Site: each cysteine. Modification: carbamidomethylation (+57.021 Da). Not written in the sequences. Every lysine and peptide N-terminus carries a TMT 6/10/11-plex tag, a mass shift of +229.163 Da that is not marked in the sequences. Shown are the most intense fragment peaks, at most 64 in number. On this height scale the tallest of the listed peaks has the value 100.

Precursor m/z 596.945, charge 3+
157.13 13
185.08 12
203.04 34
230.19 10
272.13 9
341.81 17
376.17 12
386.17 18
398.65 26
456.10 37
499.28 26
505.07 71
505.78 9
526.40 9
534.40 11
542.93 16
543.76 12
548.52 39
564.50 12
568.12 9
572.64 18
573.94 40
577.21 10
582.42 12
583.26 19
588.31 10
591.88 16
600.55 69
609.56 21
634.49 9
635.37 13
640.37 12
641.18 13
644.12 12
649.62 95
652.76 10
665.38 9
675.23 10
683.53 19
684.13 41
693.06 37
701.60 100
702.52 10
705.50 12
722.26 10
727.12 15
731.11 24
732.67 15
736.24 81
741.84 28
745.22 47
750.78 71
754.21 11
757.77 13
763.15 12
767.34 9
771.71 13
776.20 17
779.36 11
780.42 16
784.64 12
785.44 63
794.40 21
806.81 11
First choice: LRNS[+79.9663]LDSSDSDSAL
Confidence: low, 55%
Alternatives: LRNSLDS[+79.9663]SDSDSAL (very low, 25%); LRNSLDSS[+79.9663]DSDSAL (very low, 20%)
The peaks do not settle the modification site.
Protein: Uncharacterized protein C11orf96 (C11orf96, Q7Z7L8); Position in protein: 109-122; Species: Homo sapiens; Precursor neutral mass: 1787.813 Da
Matched peaks under the best match: b11-H3PO4²⁺ (701.60), b9²⁺ (649.62), b11²⁺ (750.78), b6²⁺ (505.07), b9-H3PO4²⁺ (600.55), b12-H3PO4²⁺ (745.22), b7²⁺ (548.52), b10²⁺ (693.06), b6-H3PO4²⁺ (456.10), y2 (203.04), b2 or b7-H3PO4²⁺ (499.28), b4-H3PO4²⁺ (341.81), b4 or b13-H3PO4²⁺ (780.42), b8²⁺ (591.88), b8-H3PO4²⁺ (542.93), prec-H3PO4³⁺ (564.50), b10-H3PO4²⁺ (644.12), y2-H2O (185.08), y3-H2O (272.13)

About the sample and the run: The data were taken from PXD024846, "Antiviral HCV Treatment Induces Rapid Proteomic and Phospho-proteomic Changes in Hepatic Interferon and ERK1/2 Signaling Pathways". The sample comes from Homo sapiens. Experimental condition: material: liver biopsy; clinical group: chronic hepatitis C virus infection; treatment: before and after direct-acting antiviral therapy mixed in TMT plex. What were the spectra measured on? Orbitrap Fusion. Fragment masses are of low resolution, good to about 0.5 m/z.